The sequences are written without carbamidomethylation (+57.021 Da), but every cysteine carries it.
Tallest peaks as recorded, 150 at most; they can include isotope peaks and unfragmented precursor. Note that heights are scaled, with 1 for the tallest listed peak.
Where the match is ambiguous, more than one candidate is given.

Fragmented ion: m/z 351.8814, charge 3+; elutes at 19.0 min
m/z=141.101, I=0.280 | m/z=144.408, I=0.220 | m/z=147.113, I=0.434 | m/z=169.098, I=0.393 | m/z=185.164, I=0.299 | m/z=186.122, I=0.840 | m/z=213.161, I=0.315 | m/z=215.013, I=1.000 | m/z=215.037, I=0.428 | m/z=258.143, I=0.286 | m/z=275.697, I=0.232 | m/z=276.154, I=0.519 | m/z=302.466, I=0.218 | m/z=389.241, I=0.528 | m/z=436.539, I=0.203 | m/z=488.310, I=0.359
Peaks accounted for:
y1 147.113
y2-H2O 258.143
y2 276.154
Peptide: IPILIGGGGEK
Conf.: low
Neutral mass: 1052.622 Da

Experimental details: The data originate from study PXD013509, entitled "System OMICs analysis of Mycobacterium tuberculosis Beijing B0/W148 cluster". Sample: Mycobacterium tuberculosis. Experimental condition: material: cells; medium: Middlebrook 7H9 with OADC; extract: whole-cell lysate, in-gel trypsin digest. Enzymatic digestion was performed using trypsin. The measurements were made on Q Exactive.